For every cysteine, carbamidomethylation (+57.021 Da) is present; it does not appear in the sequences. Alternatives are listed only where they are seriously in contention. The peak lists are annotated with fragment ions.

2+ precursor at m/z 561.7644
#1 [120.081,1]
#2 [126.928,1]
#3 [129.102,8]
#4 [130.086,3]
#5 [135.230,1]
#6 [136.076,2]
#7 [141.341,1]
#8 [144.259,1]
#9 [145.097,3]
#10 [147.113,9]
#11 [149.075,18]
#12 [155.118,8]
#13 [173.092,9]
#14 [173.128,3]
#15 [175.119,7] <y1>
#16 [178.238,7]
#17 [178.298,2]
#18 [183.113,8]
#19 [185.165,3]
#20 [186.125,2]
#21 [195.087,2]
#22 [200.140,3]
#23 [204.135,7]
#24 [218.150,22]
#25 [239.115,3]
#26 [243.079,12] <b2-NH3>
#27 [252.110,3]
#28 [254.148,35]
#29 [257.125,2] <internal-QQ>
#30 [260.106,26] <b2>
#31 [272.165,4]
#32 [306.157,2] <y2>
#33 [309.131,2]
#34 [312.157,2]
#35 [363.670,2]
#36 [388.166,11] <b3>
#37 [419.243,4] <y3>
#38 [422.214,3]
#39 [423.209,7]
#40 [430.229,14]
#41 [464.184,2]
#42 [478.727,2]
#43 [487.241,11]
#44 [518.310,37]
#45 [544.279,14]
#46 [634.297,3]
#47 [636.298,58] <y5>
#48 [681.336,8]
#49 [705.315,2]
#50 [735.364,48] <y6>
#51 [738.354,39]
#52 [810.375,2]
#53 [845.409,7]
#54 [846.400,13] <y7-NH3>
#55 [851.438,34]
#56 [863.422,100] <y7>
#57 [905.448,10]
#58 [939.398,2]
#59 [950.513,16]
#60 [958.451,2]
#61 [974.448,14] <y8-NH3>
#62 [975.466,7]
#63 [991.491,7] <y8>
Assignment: MQQVGCLMR
Confidence: 99%
Close rivals: none found
Modified residues: only the fixed ones
Backbone bonds with an ion: 7 of 8
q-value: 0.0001
Protein's organism: Trichoplusia ni
Measured neutral mass: 1121.514 Da

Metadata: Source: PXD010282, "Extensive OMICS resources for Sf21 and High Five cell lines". Species in the dataset: Spodoptera frugiperda and Trichoplusia ni. Protein digestion was performed with trypsin. Multiply charged fragments may be listed at their singly charged m/z, since the data were charge-deconvoluted.